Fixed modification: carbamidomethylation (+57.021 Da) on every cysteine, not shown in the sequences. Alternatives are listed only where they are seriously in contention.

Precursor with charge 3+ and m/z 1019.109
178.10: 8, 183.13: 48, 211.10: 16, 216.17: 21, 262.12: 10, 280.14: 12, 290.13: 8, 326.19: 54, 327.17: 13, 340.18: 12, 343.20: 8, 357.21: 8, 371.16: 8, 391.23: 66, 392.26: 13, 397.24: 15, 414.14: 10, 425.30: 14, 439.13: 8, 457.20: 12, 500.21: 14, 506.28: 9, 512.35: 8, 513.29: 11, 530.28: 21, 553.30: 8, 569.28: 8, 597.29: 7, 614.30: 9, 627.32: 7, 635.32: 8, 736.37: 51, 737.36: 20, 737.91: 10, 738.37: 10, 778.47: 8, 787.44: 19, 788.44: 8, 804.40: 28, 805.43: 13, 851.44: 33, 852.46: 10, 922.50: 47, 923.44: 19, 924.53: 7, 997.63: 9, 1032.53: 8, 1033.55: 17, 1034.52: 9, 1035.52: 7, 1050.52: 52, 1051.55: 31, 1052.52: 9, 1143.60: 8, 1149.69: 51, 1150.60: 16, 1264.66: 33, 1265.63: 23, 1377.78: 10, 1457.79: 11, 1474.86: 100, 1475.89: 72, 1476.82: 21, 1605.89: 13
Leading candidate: TNTNVNCPIECFMPLDVQADTEDSRE
P(correct): 99%
Alternatives: none in contention
Mods: only the fixed ones | Matched intensity: 69% | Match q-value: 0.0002 | Stretches of unproven order: T1-N2, T3-V5, N6-C7, P8-E10, C11-F12, S24-E26
Ions assigned:
216.17	b2+
391.23	y3+
392.26	y3+ 13C
506.28	y4+
512.35	b5-H2O+
513.29	b5-NH3+
530.28	b5+
627.32	b6-NH3+
635.32	y5+
736.37	y6+
737.36	y6+ 13C
737.91	y13++
787.44	b7-NH3+
788.44	b7-NH3+ 13C
804.40	b7+
805.43	b7+ 13C
851.44	y7+
852.46	y7+ 13C
922.50	y8+
923.44	y8+ 13C
1032.53	y9-H2O+
1033.55	y9-NH3+
1034.52	y9-NH3+ 13C
1050.52	y9+
1051.55	y9+ 13C
1143.60	b10+
1149.69	y10+
1150.60	y10+ 13C
1264.66	y11+
1265.63	y11+ 13C
1377.78	y12+
1474.86	y13+
1475.89	y13+ 13C
1605.89	y14+

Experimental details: Proteolysis: trypsin. Peptide fragmentation: HCD. MS2 resolution: low (0.5 m/z tolerance).